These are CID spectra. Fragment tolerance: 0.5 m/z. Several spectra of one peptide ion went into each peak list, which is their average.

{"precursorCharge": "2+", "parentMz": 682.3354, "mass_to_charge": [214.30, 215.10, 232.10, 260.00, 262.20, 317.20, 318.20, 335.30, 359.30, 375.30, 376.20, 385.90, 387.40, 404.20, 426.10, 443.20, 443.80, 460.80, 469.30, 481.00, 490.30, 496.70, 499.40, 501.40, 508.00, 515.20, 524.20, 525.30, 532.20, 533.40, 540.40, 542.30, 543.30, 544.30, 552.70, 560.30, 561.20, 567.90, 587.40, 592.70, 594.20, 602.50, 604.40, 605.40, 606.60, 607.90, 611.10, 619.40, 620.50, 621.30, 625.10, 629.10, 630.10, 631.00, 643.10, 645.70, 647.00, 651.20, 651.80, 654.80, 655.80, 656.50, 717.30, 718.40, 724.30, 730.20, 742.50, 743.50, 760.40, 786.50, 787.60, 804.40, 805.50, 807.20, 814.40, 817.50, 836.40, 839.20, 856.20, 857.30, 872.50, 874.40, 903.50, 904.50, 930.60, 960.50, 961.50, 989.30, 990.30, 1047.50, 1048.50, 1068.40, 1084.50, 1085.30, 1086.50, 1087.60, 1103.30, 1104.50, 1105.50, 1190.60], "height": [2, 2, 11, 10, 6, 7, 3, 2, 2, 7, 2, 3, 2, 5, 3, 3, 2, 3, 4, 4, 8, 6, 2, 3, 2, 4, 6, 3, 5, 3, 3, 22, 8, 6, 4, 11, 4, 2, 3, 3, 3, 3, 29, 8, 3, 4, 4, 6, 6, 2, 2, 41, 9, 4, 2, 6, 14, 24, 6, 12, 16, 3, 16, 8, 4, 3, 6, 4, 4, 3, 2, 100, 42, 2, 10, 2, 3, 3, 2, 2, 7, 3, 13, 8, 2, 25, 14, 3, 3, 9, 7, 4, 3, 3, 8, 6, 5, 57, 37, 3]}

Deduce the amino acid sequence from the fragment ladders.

With m/z 682.3354 and charge 2+, the precursor has a neutral mass of 1362.656 Da.

y ladder from the C-terminus, baseline water + proton = 19.018:
y2 262.20: +243.18 = perhaps D + K/Q, or E + N, or G + W, or R + S (order unknown)
y3 375.30: +113.10 = L/I
y4 490.30: +115.00 = D
y5 604.40: +114.10 = N
y6 717.30: +112.90 = L/I
y7 804.40: +87.10 = S
y8 903.50: +99.10 = V
y9 960.50: +57.00 = G
y10 1047.50: +87.00 = S
y11 1104.50: +57.00 = G
Step from the last y ion to MH+: 259.16 = perhaps C + R, or K/Q + M (order unknown)

With a proton (1.007) as the starting point, the b ladder from the N-terminus reads:
b2 260.00: +258.99 = perhaps C + R, or K/Q + M (order unknown)
b3 317.20: +57.20 = G
b4 404.20: +87.00 = S
b ion 560.30: +156.10 = perhaps R, or G + V (order unknown)
b ion 760.40: +200.10 = perhaps A + E, or C + P, or L/I + S, or T + V (order unknown)
b ion 874.40: +114.00 = N
b ion 989.30: +114.90 = D
Gap between the last b ion and the whole peptide (MH+, less water): 356.35 = a gap of unknown composition

That gives <258.99>GSGVSLNDL<243.18>; these steps do not settle the rest. I and L are not distinguished.

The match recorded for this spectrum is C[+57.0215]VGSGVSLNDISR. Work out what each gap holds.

C[+57.0215]V accounts for the 258.99 gap (calc. 259.099).
SR accounts for the 243.18 gap (calc. 243.133).
Its calculated mass is 1362.656 Da, and the precursor gives 1362.656.

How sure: 99%
Assigned peaks: 262.20 y2+; 375.30 y3+; 490.30 y4+; 604.40 y5+; 717.30 y6+; 804.40 y7+; 903.50 y8+; 960.50 y9+; 1047.50 y10+; 1104.50 y11+; 260.00 b2+; 317.20 b3+; 404.20 b4+; 560.30 b6+; 760.40 b8+; 874.40 b9+; 989.30 b10+; 1086.50 y11-H2O+; 443.20 b5-H2O+; 542.30 b6-H2O+; 629.10 b7-H2O+; 857.30 b9-NH3+; 1084.50 b11-H2O+; 232.10 a2+; 543.30 b6-H2O+ 13C; 561.20 b6+ 13C; 605.40 y5+ 13C; 630.10 b7-H2O+ 13C; 718.40 y6+ 13C; 805.50 y7+ 13C; 904.50 y8+ 13C; 961.50 y9+ 13C; 1048.50 y10+ 13C; 1085.30 b11-H2O+ 13C; 1105.50 y11+ 13C